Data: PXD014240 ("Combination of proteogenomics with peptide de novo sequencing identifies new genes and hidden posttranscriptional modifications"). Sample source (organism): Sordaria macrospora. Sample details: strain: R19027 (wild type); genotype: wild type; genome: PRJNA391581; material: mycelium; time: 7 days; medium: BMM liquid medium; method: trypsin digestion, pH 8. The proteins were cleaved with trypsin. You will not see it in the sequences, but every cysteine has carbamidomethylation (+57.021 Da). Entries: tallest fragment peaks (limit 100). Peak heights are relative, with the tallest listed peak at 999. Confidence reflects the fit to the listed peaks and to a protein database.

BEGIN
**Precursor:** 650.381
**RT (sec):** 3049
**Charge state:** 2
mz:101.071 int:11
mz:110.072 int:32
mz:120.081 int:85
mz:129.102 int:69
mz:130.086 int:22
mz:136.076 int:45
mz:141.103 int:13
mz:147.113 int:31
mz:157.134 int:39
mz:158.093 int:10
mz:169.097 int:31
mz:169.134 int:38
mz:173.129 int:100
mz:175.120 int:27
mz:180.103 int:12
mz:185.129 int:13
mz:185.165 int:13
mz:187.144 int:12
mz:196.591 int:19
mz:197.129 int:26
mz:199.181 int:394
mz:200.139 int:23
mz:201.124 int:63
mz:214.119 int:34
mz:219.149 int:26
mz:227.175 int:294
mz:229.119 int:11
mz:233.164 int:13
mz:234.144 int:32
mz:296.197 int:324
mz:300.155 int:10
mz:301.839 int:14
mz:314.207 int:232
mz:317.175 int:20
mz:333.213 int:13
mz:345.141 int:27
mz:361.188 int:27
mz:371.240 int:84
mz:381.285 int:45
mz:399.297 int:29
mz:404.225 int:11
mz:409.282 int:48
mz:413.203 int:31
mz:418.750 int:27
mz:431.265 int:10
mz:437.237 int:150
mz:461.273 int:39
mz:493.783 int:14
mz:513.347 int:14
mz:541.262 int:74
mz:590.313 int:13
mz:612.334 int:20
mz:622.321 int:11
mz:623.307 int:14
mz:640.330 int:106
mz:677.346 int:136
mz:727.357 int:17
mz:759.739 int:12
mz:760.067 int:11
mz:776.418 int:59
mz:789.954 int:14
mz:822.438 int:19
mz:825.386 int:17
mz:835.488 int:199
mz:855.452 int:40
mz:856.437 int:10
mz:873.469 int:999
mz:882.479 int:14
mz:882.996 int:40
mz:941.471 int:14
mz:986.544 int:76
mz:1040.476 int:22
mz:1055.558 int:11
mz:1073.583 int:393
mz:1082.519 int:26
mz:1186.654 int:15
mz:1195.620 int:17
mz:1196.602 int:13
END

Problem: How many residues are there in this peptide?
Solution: Length: 12 residues.

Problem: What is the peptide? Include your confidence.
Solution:
1. ILSLPVSEQVSK (very high, 99%)

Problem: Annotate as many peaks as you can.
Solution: 147.113 [y1]; 234.144 [y2]; 333.213 [y3]; 461.273 [y4]; 590.313 [y5]; 677.346 [y6]; 776.418 [y7]; 873.469 [y8]; 437.237 [y8++]; 986.544 [y9]; 493.783 [y9++]; 1073.583 [y10]; 227.175 [b2]; 314.207 [b3]; 129.102 [y1-H2O]; 130.086 [y1-NH3]; 855.452 [y8-H2O]; 856.437 [y8-NH3]; 296.197 [b3-H2O]; 409.282 [b4-H2O]; 199.181 [a2]; 169.134 [internal PV-CO]; 173.129 [internal LS-CO]; 197.129 [internal PV]; 201.124 [internal LS]; 345.141 [internal SEQ]; 413.203 [internal PVSE]; 541.262 [internal PVSEQ]; 640.330 [internal PVSEQV]; 101.071 [Q immonium]

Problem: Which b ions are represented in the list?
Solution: b2 and b3.